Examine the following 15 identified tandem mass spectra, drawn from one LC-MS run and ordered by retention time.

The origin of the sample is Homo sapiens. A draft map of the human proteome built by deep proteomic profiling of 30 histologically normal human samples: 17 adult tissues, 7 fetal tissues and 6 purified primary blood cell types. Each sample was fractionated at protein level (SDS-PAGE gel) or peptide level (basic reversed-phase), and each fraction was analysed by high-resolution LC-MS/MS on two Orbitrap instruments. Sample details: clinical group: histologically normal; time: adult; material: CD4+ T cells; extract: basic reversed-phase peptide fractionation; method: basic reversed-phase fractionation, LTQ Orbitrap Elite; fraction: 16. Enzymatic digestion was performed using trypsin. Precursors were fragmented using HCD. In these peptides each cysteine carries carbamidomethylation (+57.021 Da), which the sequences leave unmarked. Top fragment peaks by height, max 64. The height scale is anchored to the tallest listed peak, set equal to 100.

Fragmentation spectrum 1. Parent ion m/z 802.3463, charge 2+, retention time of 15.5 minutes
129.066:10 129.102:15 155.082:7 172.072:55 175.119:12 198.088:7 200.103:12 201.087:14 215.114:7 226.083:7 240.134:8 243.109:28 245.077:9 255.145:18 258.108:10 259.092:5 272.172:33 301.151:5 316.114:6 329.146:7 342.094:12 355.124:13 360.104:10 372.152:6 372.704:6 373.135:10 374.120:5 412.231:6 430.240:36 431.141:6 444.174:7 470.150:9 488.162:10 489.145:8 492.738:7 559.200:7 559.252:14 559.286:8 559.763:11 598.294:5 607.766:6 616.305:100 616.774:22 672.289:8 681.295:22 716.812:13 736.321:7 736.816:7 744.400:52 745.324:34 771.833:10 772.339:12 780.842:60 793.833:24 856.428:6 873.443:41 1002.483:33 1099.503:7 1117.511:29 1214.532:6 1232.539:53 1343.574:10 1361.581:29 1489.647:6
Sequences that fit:
  (carb)-AGAEDDEEKGEGTPR	0.99
Modifications: carbamylation on the N-terminus
Formula: C62H98N20O30
Peak labels: y1 +R = 175.119, y2 +P = 272.172, y4 +GT = 430.240, y5 +E = 559.286, y6 +G = 616.305, y7 +K = 744.400, y7^2 = 372.704, y8 +E = 873.443, y9 +E = 1002.483, y10 +D = 1117.511, y11 +D = 1232.539, y11^2 = 616.774, y12 +E = 1361.581, y12^2 = 681.295, y13^2 +A = 716.812, y14 +G = 1489.647, y14^2 = 745.324, b2 +(carb)-AG = 172.072, b3 +A = 243.109, b4 +E = 372.152, y2-17 = 255.145, y4-18 = 412.231, y6-18 = 598.294, y9-18^2 = 492.738, y10-18 = 1099.503, y11-18 = 1214.532, y11-18^2 = 607.766, y12-18 = 1343.574, y12-18^2 = 672.289, y14-18^2 = 736.321, y14-17^2 = 736.816, a3 = 215.114, p-17^2 = 793.833, internal GA = 129.066, internal AE = 201.087, internal ED = 245.077, internal GAE = 258.108, internal EE = 259.092, internal AED = 316.114, internal EDD-18 = 342.094, internal EDD = 360.104, internal GAED = 373.135, internal DEE = 374.120, internal AEDD = 431.141, internal EDDE = 489.145

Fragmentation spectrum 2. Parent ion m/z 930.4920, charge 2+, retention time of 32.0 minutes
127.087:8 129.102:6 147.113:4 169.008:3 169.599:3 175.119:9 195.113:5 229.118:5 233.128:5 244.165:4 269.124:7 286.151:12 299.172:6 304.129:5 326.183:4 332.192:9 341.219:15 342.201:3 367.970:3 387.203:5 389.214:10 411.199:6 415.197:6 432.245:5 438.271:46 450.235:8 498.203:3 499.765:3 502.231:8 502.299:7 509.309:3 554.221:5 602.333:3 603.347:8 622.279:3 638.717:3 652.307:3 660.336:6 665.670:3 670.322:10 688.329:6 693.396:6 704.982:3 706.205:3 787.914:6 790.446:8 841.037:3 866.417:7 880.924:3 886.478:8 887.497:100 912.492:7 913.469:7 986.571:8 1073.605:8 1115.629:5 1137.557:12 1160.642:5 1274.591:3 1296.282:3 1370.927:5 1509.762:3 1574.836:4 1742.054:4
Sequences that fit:
  (carb)-NKPGPYSSVPPPSAPPPK	0.90
Modifications: carbamylation on the N-terminus
Formula: C85H130N22O25
Peak labels: y1 +K = 147.113, y2 +P = 244.165, y3 +P = 341.219, y4 +P = 438.271, y5 +A = 509.309, y7 +PS = 693.396, y8 +P = 790.446, y9 +P = 887.497, y10 +V = 986.571, y11 +S = 1073.605, y12 +S = 1160.642, y16 = 1574.836, y16^2 = 787.914, b2 +(carb)-NK = 286.151, y1-18 = 129.102, b2-17 = 269.124, internal PP = 195.113, internal PGPY = 415.197, internal PPPSA = 450.235, internal PGPYS = 502.231

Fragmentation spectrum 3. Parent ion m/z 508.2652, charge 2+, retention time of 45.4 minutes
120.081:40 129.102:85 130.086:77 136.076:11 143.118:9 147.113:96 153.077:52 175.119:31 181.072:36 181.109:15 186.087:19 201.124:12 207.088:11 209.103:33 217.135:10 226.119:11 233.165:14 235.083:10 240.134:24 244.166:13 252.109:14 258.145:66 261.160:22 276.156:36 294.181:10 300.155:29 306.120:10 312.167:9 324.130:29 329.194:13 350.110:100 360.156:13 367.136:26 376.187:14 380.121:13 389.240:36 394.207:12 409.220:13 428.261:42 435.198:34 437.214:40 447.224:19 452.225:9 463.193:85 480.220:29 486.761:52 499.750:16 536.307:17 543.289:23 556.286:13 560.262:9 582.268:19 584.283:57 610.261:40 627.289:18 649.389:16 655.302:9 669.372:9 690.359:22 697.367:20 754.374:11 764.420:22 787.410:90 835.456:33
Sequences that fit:
  (carb)-HADIFLEK	0.99
Modifications: carbamylation on the N-terminus
Formula: C46H70N12O14
Peak labels: y1 +K = 147.113, y2 +E = 276.156, y3 +L = 389.240, y4 +F = 536.307, y5 +I = 649.389, y6 +D = 764.420, y7 +A = 835.456, b1 +(carb)-H = 181.072, b2 +A = 252.109, b3 +D = 367.136, b4 +I = 480.220, b5 +F = 627.289, y1-18 = 129.102, y1-17 = 130.086, y2-18 = 258.145, a1 = 153.077, a4 = 452.225, p-17^2 = 499.750, internal ADI = 300.155, internal DIF = 376.187, internal ADIF = 447.224, immonium F = 120.081

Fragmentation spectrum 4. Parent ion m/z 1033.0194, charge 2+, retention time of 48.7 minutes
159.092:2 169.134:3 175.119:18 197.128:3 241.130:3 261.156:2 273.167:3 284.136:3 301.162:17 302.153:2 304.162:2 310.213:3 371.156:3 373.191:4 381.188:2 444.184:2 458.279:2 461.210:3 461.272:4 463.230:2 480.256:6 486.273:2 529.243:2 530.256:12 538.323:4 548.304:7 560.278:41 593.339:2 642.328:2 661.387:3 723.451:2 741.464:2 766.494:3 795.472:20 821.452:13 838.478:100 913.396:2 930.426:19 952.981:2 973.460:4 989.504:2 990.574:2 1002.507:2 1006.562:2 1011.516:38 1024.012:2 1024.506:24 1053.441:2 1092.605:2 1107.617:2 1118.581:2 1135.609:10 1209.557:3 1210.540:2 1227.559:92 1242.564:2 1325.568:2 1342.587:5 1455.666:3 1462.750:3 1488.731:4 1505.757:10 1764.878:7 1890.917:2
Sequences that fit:
  (carb)-TRPVILDPAEPTGDVGGGDR	0.90
Modifications: carbamylation on the N-terminus
Formula: C86H141N27O32
Peak labels: y1 +R = 175.119, y5 = 461.210, y6 +V = 560.278, y10 = 930.426, y13 +PAE = 1227.559, y14 +D = 1342.587, y15 +L = 1455.666, y18 +PVI = 1764.878, b2 +(carb)-TR = 301.162, b6 = 723.451, b7 +D = 838.478, b9 +PA = 1006.562, b10 +E = 1135.609, b14 = 1505.757, b19 = 1890.917, y5-17 = 444.184, y10-17 = 913.396, y13-18 = 1209.557, y13-17 = 1210.540, y14-17 = 1325.568, b2-17 = 284.136, b3-17 = 381.188, b4-17 = 480.256, b5-17 = 593.339, b7-17 = 821.452, b10-17 = 1118.581, b14-17 = 1488.731, a2 = 273.167, a10 = 1107.617, p-18^2 = 1024.012, p-17^2 = 1024.506, internal PV-28 = 169.134, internal PV = 197.128, internal PVI = 310.213, internal PTGD = 371.156, internal PVILD = 538.323

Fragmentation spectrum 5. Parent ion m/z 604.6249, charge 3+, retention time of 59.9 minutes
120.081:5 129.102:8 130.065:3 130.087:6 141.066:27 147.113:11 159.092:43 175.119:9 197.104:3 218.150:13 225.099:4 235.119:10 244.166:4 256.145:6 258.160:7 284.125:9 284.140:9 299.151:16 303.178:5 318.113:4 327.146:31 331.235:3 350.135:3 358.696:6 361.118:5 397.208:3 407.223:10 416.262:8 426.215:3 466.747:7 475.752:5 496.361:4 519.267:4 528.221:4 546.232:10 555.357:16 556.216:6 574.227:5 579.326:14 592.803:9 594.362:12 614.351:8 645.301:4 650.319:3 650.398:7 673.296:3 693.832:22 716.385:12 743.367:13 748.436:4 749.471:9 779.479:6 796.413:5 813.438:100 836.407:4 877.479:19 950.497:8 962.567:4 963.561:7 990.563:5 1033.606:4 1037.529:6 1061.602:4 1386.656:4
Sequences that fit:
  (carb)-PWVSDFSHPHYLAGR	0.99
Modifications: carbamylation on the N-terminus
Formula: C84H114N24O22
Peak labels: y1 +R = 175.119, y3 +AG = 303.178, y4 +L = 416.262, y5 +Y = 579.326, y6 +H = 716.385, y6^2 = 358.696, y7 +P = 813.438, y7^2 = 407.223, y8 +H = 950.497, y8^2 = 475.752, y9 +S = 1037.529, y9^2 = 519.267, y10^2 +F = 592.803, y11^2 +D = 650.319, y12 +S = 1386.656, y12^2 = 693.832, y13^2 +V = 743.367, y14^2 +W = 836.407, b1 +(carb)-P = 141.066, b2 +W = 327.146, b3 +V = 426.215, y7-17 = 796.413, a2 = 299.151, internal SH-28 = 197.104, internal SH = 225.099, internal HP = 235.119, internal SDF = 350.135, immonium F = 120.081, immonium W = 159.092

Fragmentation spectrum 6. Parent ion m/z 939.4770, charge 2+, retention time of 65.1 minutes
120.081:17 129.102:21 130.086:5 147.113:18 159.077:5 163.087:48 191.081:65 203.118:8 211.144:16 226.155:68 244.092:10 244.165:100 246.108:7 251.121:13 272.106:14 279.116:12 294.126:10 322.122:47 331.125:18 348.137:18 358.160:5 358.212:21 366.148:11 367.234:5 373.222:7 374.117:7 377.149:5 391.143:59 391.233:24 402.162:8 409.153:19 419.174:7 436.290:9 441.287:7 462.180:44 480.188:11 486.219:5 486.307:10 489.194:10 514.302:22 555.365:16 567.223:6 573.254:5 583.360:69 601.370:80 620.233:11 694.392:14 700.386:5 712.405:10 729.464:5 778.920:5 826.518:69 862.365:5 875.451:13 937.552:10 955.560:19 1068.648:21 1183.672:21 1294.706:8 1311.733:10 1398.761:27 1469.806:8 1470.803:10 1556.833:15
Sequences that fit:
  (carb)-FMSASQDLEPKPLFPK	0.99
Modifications: carbamylation on the N-terminus
Formula: C86H132N20O25S
Peak labels: y1 +K = 147.113, y2 +P = 244.165, y3 +F = 391.233, y5 +PL = 601.370, y6 +K = 729.464, y7 +P = 826.518, y8 +E = 955.560, y9 +L = 1068.648, y10 +D = 1183.672, y11 +Q = 1311.733, y12 +S = 1398.761, y13 +A = 1469.806, y14 +S = 1556.833, y14^2 = 778.920, b1 +(carb)-F = 191.081, b2 +M = 322.122, b3 +S = 409.153, b4 +A = 480.188, b5 +S = 567.223, y1-18 = 129.102, y1-17 = 130.086, y2-18 = 226.155, y3-18 = 373.222, y4-18 = 486.307, y8-18 = 937.552, y11-17 = 1294.706, b3-18 = 391.143, b4-18 = 462.180, a1 = 163.087, a2 = 294.126, internal SA = 159.077, internal PL = 211.144, internal QD = 244.092, internal SAS = 246.108, internal SQD = 331.125, internal DLE = 358.160, internal PLF = 358.212, internal MSAS = 377.149, internal ASQD = 402.162, internal PKPL = 436.290, internal QDLE = 486.219, internal PKPLF = 583.360, immonium F = 120.081, y13 isotope = 1470.803

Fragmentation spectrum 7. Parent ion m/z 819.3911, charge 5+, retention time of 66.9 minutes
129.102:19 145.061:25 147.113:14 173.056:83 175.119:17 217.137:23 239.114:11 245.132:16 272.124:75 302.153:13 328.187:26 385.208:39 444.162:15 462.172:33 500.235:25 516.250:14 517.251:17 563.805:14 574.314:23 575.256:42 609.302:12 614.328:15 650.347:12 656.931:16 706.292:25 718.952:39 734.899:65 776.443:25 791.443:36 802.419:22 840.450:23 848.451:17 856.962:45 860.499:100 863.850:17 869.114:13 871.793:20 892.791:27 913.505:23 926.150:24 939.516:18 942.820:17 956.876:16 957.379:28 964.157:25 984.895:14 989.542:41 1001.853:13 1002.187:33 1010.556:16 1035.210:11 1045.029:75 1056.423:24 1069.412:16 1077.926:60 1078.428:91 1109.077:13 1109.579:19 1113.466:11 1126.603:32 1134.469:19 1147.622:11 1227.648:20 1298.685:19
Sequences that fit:
  (carb)-AQPNHDPNTHHCLCGADADLIMLGLATHEPNFTIIR	0.90
Modifications: carbamylation on the N-terminus
Formula: C174H270N54O55S3
Peak labels: y1 +R = 175.119, y7 = 860.499, y8 +E = 989.542, y9 +H = 1126.603, y9^2 = 563.805, y10 +T = 1227.648, y10^2 = 614.328, y11 +A = 1298.685, y13^2 +GL = 734.899, y14^2 +L = 791.443, y15^2 +M = 856.962, y16^2 +I = 913.505, b6 = 706.292, b17^2 = 984.895, b17^3 = 656.931, b19^2 +AD = 1077.926, b19^3 = 718.952, b20^2 +L = 1134.469, y9-17 = 1109.579, y15-17^2 = 848.451, b19-17^2 = 1069.412, internal MLG = 302.153, b19^2 isotope = 1078.428

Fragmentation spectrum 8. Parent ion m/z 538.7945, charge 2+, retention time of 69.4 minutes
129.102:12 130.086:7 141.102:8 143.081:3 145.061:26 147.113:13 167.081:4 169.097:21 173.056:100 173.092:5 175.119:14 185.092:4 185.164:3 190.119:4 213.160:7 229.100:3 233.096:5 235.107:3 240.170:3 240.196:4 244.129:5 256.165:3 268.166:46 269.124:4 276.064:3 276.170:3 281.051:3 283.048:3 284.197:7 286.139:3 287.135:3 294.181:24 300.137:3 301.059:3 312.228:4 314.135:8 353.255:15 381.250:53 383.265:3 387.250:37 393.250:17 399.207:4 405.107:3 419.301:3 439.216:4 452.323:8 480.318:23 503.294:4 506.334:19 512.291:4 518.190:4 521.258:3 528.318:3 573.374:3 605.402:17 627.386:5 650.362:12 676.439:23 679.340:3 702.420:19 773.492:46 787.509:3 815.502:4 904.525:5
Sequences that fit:
  (carb)-EMPAVLVFK	0.99
Modifications: carbamylation on the N-terminus
Formula: C50H81N11O13S
Peak labels: y1 +K = 147.113, y2 +F = 294.181, y3 +V = 393.250, y4 +L = 506.334, y5 +V = 605.402, y6 +A = 676.439, y7 +P = 773.492, y7^2 = 387.250, y8 +M = 904.525, b1 +(carb)-E = 173.056, y1-18 = 129.102, y1-17 = 130.086, y2-18 = 276.170, a1 = 145.061, internal PA-28 = 141.102, internal PA = 169.097, internal VL-28 = 185.164, internal VL = 213.160, internal MP = 229.100, internal PAV = 268.166, internal AVL = 284.197, internal MPA = 300.137, internal VLV = 312.228, internal PAVL = 381.250, internal AVLV = 383.265, internal MPAV = 399.207, internal PAVLV = 480.318, internal PAVLVF = 627.386

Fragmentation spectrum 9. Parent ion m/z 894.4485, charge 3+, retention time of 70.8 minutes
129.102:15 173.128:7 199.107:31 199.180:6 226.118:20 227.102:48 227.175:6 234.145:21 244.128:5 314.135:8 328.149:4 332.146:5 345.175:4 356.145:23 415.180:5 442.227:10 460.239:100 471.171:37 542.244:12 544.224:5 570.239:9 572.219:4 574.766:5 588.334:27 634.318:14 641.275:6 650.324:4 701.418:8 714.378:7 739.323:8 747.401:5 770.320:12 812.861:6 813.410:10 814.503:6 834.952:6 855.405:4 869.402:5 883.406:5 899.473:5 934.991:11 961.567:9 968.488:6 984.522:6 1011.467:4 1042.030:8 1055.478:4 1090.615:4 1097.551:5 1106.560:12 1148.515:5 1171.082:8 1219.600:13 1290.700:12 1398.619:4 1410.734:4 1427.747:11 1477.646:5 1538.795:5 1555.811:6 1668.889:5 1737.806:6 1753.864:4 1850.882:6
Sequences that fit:
  (carb)-SLPEEDVAEIQHAEEFLIKPESK	0.99
Modifications: carbamylation on the N-terminus
Formula: C118H185N29O42
Peak labels: y2 +SK = 234.145, y4 +PE = 460.239, y5 +K = 588.334, y6 +I = 701.418, y7 +L = 814.503, y8 +F = 961.567, y9 +E = 1090.615, y11 +AE = 1290.700, y12 +H = 1427.747, y12^2 = 714.378, y13 +Q = 1555.811, y14 +I = 1668.889, y14^2 = 834.952, y15^2 +E = 899.473, y16^2 +A = 934.991, y17^2 +V = 984.522, y18^2 +D = 1042.030, y19^2 +E = 1106.560, y20^2 +E = 1171.082, y21^2 +P = 1219.600, y21^3 = 813.410, b2 +(carb)-SL = 244.128, y1-18 = 129.102, y3-18 = 345.175, y4-18 = 442.227, y12-17 = 1410.734, y13-17 = 1538.795, y19-18^2 = 1097.551, b2-18 = 226.118, internal PE-28 = 199.107, internal LI-28 = 199.180, internal PE = 227.102, internal LI = 227.175, internal PES = 314.135, internal PEE = 356.145, internal EDVA = 415.180, internal PEED = 471.171, internal PEEDV = 570.239, internal PEEDVA = 641.275

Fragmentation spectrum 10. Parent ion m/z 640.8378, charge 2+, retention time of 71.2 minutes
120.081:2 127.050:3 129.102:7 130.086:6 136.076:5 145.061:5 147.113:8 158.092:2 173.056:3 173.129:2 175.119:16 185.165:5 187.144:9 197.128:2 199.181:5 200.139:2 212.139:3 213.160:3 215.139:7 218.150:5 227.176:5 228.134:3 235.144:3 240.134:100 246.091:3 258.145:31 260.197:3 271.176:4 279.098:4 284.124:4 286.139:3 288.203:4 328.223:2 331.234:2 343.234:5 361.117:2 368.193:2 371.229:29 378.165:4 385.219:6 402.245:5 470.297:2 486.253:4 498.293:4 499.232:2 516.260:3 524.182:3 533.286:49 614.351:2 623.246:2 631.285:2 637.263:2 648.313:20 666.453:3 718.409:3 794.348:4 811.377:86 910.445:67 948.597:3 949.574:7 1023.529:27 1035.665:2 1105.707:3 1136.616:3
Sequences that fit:
  (carb)-TLLVYDMNLR	0.99
Modifications: carbamylation on the N-terminus
Formula: C56H93N15O17S
Peak labels: y1 +R = 175.119, y2 +L = 288.203, y3 +N = 402.245, y4 +M = 533.286, y5 +D = 648.313, y6 +Y = 811.377, y7 +V = 910.445, y8 +L = 1023.529, y9 +L = 1136.616, b1 +(carb)-T = 145.061, b2 +L = 258.145, b3 +L = 371.229, b4 +V = 470.297, y1-17 = 158.092, y2-17 = 271.176, y3-17 = 385.219, y4-17 = 516.260, y5-17 = 631.285, y6-17 = 794.348, b2-18 = 240.134, a3 = 343.234, internal LV-28 = 185.165, internal LL-28 = 199.181, internal NL-28 = 200.139, internal LV = 213.160, internal LL = 227.176, internal NL = 228.134, internal MN = 246.091, internal YD = 279.098, internal DMN = 361.117, internal VYD = 378.165, internal YDMN = 524.182, immonium Y = 136.076

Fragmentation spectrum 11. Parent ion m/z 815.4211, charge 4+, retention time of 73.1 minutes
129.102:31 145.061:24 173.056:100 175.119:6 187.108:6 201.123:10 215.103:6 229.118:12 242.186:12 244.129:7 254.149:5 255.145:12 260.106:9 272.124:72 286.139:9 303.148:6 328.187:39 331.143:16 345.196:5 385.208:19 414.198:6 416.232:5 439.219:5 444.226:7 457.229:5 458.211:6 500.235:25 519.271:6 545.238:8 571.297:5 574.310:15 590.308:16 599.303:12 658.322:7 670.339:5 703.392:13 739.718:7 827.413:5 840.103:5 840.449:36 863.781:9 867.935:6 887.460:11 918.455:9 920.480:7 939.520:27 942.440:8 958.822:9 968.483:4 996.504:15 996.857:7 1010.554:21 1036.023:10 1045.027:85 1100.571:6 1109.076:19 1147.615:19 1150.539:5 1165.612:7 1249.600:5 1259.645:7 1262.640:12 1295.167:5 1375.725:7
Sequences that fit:
  (carb)-EVLDVAAGMIKPGVTTEEIDHAVHLACIAR	0.99
Modifications: carbamylation on the N-terminus
Formula: C140H232N40O45S2
Peak labels: y1 +R = 175.119, y4 +CIA = 519.271, y5 +A = 590.308, y6 +L = 703.392, y7 +H = 840.449, y8 +V = 939.520, y9 +A = 1010.554, y10 +H = 1147.615, y10^2 = 574.310, y11 +D = 1262.640, y12 +I = 1375.725, y15^2 +TEE = 867.935, y16^2 +T = 918.455, y18^2 +GV = 996.504, y19^2 +P = 1045.027, y20^2 +K = 1109.076, y20^3 = 739.718, y21^2 +I = 1165.612, y23^2 +GM = 1259.645, y23^3 = 840.103, y24^2 +A = 1295.167, y24^3 = 863.781, y25^3 +A = 887.460, y26^3 +V = 920.480, y27^3 +D = 958.822, b1 +(carb)-E = 173.056, b2 +V = 272.124, b3 +L = 385.208, b4 +D = 500.235, b5 +V = 599.303, b6 +A = 670.339, y19-18^2 = 1036.023, y20-17^2 = 1100.571, a1 = 145.061, a2 = 244.129, internal DV-28 = 187.108, internal VT = 201.123, internal DV = 215.103, internal LD = 229.118, internal IK = 242.186, internal PGV = 254.149, internal AGM = 260.106, internal DVA = 286.139, internal VLD = 328.187, internal AAGM = 331.143

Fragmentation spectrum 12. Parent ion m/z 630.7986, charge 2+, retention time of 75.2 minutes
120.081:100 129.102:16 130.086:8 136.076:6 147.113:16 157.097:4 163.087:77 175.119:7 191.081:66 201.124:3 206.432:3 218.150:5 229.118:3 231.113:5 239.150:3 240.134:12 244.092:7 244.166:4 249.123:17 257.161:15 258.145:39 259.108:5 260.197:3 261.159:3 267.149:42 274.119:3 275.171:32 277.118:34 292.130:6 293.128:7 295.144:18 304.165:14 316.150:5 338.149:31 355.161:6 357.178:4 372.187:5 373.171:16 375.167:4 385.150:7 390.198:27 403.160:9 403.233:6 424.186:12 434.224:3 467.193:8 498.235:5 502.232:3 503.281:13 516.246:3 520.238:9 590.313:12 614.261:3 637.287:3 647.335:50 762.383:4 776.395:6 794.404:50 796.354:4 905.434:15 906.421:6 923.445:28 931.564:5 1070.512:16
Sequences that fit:
  (carb)-FFEFGSLDQK	0.99
Modifications: carbamylation on the N-terminus
Formula: C59H81N13O18
Peak labels: y1 +K = 147.113, y2 +Q = 275.171, y3 +D = 390.198, y4 +L = 503.281, y5 +S = 590.313, y6 +G = 647.335, y7 +F = 794.404, y8 +E = 923.445, y9 +F = 1070.512, b1 +(carb)-F = 191.081, b2 +F = 338.149, b3 +E = 467.193, b4 +F = 614.261, y1-18 = 129.102, y1-17 = 130.086, y2-18 = 257.161, y2-17 = 258.145, y3-18 = 372.187, y3-17 = 373.171, y7-18 = 776.395, y8-18 = 905.434, y8-17 = 906.421, a1 = 163.087, internal SL = 201.124, internal LD = 229.118, internal DQ = 244.092, internal FE-28 = 249.123, internal FE-18 = 259.108, internal FGS-18 = 274.119, internal FE = 277.118, internal FGS = 292.130, internal SLD = 316.150, internal LDQ = 357.178, internal FEF = 424.186, immonium F = 120.081

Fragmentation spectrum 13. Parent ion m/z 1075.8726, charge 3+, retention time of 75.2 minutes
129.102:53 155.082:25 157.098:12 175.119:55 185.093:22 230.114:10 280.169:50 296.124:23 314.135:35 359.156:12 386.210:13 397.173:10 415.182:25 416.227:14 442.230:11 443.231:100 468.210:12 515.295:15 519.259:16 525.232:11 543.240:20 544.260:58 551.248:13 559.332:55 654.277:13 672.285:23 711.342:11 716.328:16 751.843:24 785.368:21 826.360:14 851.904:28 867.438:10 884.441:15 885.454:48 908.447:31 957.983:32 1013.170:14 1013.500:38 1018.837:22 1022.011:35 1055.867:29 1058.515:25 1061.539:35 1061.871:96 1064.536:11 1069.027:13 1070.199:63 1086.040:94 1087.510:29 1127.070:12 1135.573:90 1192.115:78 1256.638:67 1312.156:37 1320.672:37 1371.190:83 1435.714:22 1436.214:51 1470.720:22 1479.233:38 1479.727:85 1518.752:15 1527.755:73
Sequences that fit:
  (carb)-KPSETQELVQQVLSLATQDSDNPDLRDR	0.99
Modifications: carbamylation on the N-terminus
Formula: C133H221N41O52
Peak labels: y1 +R = 175.119, y4 +LRD = 559.332, y4^2 = 280.169, y6^2 +PD = 386.210, y7 +N = 885.454, y7^2 = 443.231, y9 +SD = 1087.510, y9^2 = 544.260, y12^2 +TQD = 716.328, y13^2 +A = 751.843, y15^2 +SL = 851.904, y16^2 +L = 908.447, y17^2 +V = 957.983, y18^2 +Q = 1022.011, y19^2 +Q = 1086.040, y20^2 +V = 1135.573, y21^2 +L = 1192.115, y22^2 +E = 1256.638, y23^2 +Q = 1320.672, y24^2 +T = 1371.190, y25^2 +E = 1435.714, y26^2 +S = 1479.233, y27^2 +P = 1527.755, y27^3 = 1018.837, y7-18 = 867.438, y18-17^2 = 1013.500, y20-17^2 = 1127.070, y23-17^2 = 1312.156, y26-17^2 = 1470.720, y27-18^2 = 1518.752, b4-17 = 468.210, b7-17 = 826.360, b19-17^2 = 1061.539, p-17^3 = 1070.199, internal PS-28 = 157.098, internal PS = 185.093, internal TQ = 230.114, internal PSE-18 = 296.124, internal PSE = 314.135, internal ETQ = 359.156, internal PSET = 415.182, internal PSETQ = 543.240, internal PSETQE = 672.285, y25^2 isotope = 1436.214, y26^2 isotope = 1479.727

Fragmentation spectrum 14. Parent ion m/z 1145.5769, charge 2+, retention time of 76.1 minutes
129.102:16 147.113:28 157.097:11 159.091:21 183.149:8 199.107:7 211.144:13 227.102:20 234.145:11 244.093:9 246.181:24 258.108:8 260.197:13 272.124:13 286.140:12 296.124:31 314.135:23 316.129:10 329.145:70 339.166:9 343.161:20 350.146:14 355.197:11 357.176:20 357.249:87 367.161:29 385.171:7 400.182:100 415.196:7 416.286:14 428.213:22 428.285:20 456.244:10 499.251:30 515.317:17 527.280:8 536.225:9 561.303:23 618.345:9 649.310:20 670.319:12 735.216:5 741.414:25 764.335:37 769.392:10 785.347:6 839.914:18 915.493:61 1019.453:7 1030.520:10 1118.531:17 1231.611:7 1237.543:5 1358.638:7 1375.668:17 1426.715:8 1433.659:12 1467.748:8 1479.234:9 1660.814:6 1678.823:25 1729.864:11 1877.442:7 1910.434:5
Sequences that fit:
  (carb)-IDGAVIPDHWLDPSAVWEVK	0.99
Modifications: carbamylation on the N-terminus
Formula: C106H156N26O31
Peak labels: y1 +K = 147.113, y2 +V = 246.181, y4 +WE = 561.303, y8 = 915.493, y9 +D = 1030.520, y14 = 1678.823, y14^2 = 839.914, b1 +(carb)-I = 157.097, b2 +D = 272.124, b3 +G = 329.145, b4 +A = 400.182, b5 +V = 499.251, b12 = 1375.668, b16 = 1729.864, y14-18 = 1660.814, a1 = 129.102, internal IP-28 = 183.149, internal IP = 211.144, internal DGA = 244.093, internal WE = 316.129, internal DGAV = 343.161, internal PDH = 350.146, internal PSAV = 355.197, internal WLD = 415.196, internal PDHW = 536.225, internal PDHWL = 649.310, internal PSAVWE = 670.319, internal PDHWLD = 764.335, immonium W = 159.091

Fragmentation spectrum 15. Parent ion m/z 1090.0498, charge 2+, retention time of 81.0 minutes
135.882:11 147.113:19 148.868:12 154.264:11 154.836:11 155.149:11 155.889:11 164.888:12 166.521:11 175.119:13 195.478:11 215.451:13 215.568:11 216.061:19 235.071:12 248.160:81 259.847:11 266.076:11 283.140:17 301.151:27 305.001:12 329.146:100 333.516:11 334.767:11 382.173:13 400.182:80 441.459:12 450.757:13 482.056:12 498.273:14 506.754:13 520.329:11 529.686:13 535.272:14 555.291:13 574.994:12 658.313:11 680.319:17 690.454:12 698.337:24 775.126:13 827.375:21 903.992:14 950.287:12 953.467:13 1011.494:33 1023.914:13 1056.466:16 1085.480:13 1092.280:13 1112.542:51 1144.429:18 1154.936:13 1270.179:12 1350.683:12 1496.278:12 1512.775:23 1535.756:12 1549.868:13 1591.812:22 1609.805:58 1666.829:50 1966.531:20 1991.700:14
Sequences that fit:
  (carb)-DGLALGPGPFVTALEYATDTK	0.99
Modifications: carbamylation on the N-terminus
Formula: C98H151N23O33
Peak labels: y1 +K = 147.113, y2 +T = 248.160, y5 +ATD = 535.272, y6 +Y = 698.337, y7 +E = 827.375, y9 +AL = 1011.494, y10 +T = 1112.542, y14 = 1512.775, y15 +P = 1609.805, y16 +G = 1666.829, b2 +(carb)-DG = 216.061, b3 +L = 329.146, b4 +A = 400.182, y6-18 = 680.319, y15-18 = 1591.812, b4-18 = 382.173, a3 = 301.151, internal PGPFV = 498.273